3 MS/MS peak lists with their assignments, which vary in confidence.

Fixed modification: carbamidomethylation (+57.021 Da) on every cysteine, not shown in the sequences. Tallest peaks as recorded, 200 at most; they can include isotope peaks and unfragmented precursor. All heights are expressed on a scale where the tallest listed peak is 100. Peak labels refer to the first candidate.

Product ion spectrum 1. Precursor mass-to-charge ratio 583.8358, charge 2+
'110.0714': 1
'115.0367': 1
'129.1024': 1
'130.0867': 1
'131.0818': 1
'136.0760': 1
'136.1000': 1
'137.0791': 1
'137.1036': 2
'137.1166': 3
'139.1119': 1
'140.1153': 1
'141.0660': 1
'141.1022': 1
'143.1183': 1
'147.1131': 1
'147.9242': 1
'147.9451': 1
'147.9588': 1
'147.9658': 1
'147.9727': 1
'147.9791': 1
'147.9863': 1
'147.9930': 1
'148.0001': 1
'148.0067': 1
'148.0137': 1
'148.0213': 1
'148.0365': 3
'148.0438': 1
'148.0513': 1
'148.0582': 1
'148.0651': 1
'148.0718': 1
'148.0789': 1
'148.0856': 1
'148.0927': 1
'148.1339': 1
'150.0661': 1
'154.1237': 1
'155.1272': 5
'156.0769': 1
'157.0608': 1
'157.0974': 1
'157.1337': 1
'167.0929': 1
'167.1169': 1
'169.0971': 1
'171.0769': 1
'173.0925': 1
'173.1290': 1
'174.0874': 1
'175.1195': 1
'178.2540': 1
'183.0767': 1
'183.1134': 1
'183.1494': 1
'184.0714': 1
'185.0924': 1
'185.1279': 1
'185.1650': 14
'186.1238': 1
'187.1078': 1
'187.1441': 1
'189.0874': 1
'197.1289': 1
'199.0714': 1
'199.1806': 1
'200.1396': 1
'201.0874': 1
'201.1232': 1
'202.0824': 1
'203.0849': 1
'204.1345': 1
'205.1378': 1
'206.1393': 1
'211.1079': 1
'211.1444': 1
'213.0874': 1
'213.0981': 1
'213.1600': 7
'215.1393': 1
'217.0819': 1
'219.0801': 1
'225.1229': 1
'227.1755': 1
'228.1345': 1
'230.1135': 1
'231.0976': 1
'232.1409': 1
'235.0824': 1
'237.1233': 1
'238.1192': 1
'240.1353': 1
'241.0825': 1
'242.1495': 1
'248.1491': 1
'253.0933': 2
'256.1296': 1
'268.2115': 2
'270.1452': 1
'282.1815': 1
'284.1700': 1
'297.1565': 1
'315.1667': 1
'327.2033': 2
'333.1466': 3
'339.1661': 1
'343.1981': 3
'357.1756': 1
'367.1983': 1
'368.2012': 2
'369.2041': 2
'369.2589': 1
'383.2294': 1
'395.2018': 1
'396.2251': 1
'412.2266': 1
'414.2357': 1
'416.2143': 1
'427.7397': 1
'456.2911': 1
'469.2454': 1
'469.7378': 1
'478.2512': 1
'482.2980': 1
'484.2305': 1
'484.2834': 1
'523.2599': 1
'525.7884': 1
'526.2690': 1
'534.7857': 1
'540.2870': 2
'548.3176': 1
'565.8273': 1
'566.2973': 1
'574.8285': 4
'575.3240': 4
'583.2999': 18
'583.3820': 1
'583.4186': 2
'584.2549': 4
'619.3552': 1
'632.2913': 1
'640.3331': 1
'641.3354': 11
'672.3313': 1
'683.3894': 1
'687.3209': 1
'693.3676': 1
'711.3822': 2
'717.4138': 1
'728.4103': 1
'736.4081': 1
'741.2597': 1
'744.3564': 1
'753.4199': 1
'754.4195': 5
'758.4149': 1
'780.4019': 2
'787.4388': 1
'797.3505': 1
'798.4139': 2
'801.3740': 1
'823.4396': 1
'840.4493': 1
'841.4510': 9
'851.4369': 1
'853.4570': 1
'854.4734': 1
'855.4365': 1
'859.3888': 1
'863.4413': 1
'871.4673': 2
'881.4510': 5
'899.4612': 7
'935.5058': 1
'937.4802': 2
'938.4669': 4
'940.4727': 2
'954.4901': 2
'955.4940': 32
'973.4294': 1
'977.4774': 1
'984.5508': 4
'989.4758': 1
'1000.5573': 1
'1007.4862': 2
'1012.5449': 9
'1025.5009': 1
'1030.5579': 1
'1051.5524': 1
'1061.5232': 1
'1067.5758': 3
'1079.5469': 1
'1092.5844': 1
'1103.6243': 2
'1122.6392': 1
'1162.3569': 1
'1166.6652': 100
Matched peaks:
136.08: imm Y
137.08: imm Y iso1
137.12: y_1-18
155.13: y_1
268.21: y_2
369.26: y_3
456.29: y_4
548.32: b_5
574.83: p-18^2
619.36: y_5
683.39: a_6
693.37: b_6-18
711.38: b_6
780.40: b_7-18
798.41: b_7
871.47: a_8
881.45: b_8-18
899.46: b_8
984.55: a_9
1000.56: y_9
1012.54: b_9
1166.67: p
ID: R(+10)PGNIYSTLK(+8) - very likely, 90%
PTMs: a heavy SILAC label on R1 and a heavy SILAC label on K10 | Molecular formula: C39[13C]12H85N9[15N]6O15 | Protein's organism: Homo sapiens

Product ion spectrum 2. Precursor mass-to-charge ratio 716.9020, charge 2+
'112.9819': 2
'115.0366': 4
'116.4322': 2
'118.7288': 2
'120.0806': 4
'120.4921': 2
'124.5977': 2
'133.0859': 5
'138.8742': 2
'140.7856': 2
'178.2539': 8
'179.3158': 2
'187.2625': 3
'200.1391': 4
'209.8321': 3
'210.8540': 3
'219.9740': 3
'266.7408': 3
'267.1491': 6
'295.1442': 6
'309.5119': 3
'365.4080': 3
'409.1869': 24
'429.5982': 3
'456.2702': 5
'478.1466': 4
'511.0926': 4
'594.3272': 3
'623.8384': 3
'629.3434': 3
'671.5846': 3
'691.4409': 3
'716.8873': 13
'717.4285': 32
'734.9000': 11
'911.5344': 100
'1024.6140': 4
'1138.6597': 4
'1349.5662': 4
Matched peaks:
120.08: imm F
267.15: a_2
295.14: b_2
409.19: b_3
456.27: y_7^2
911.53: y_7
1024.61: y_8
1138.66: y_9
ID: FFNIPFLQLQR(+10) - toss-up, 60%

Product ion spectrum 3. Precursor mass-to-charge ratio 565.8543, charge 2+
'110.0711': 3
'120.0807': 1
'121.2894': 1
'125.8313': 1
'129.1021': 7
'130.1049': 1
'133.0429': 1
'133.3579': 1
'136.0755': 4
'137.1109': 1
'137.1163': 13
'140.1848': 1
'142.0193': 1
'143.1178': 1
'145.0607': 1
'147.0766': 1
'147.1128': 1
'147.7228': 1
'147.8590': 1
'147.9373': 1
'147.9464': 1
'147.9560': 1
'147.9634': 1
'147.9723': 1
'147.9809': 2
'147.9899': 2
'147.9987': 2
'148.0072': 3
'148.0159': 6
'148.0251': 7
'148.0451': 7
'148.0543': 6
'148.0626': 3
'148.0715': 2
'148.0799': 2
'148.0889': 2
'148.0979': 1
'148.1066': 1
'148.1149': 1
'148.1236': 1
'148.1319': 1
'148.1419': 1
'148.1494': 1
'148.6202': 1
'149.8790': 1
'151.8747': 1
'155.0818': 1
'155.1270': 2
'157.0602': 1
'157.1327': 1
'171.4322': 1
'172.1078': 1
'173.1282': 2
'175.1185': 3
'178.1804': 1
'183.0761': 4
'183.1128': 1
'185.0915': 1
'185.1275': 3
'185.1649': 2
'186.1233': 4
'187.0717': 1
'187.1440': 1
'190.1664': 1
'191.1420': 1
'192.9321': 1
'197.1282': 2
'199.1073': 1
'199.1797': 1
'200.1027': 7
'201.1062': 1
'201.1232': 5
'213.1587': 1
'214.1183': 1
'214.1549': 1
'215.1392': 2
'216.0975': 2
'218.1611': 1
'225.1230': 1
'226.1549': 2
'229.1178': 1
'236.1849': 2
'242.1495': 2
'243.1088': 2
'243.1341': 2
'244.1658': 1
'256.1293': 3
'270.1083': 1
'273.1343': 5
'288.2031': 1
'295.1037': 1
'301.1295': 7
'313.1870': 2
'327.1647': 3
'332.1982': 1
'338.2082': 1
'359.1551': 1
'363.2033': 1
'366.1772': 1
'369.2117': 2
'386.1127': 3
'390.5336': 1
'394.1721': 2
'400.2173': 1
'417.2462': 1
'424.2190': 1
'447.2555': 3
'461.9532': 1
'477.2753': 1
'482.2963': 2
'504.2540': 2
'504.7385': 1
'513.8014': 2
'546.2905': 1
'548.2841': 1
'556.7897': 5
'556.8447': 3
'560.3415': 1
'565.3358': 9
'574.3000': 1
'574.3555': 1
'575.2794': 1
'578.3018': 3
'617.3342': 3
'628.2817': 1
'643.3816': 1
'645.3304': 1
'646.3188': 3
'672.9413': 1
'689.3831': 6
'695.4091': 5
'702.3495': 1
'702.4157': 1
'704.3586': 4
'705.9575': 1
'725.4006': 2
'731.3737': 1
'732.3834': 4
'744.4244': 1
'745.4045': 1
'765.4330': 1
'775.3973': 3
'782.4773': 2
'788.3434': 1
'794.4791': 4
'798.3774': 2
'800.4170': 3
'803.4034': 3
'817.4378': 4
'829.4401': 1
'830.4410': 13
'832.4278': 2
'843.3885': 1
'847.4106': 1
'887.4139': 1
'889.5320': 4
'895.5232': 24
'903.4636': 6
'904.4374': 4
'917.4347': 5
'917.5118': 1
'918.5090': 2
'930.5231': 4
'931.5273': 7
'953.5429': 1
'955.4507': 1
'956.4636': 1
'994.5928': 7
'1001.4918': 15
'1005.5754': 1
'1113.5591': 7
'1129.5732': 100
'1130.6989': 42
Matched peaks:
185.13: y_1
236.18: b_2
369.21: y_3
482.30: y_4
556.84: p-18^2
695.41: y_6
794.48: y_7
895.52: y_8
994.59: y_9
1130.70: p
ID: K(+8)VTVNVLSPR(+10) - very likely, 85%
PTMs: a heavy SILAC label on K1 and a heavy SILAC label on R10 | Molecular formula: C37[13C]12H89N9[15N]6O14 | Protein's organism: Homo sapiens

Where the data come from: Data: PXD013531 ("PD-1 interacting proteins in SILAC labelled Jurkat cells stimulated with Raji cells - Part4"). Organism of origin: Homo sapiens. The proteins underwent trypsin digestion. MS instrument: Orbitrap Fusion Lumos. Charge deconvolution was applied to those fragments whose charge was readable.